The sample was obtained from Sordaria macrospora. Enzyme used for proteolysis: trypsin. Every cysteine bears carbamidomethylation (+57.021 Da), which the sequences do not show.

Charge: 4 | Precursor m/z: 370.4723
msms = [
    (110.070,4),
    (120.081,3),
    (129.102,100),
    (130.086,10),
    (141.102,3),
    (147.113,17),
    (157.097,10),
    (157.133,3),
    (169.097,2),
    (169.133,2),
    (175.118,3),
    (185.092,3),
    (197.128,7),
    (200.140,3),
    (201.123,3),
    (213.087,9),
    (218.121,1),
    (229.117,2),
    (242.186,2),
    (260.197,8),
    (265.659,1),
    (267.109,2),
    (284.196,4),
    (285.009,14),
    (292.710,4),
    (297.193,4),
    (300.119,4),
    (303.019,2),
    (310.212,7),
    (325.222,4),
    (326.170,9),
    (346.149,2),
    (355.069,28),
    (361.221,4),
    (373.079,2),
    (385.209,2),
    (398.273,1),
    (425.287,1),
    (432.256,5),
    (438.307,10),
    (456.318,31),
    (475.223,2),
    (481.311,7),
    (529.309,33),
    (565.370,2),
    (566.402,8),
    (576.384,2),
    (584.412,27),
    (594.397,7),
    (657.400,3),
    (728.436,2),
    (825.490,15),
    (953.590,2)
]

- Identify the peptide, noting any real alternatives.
  SPDLIKPAKPASVR (99%)

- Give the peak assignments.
  529.309 y5, 825.490 y8, 157.097 a2, 432.256 y4, 300.119 b3, 361.221 y3, 185.092 b2, 657.400 y6, 175.118 y1, 728.436 y7, 953.590 y9

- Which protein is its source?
  Uncharacterized protein (SMACR_00483, A0A8S8ZWY2), residues 127 to 140.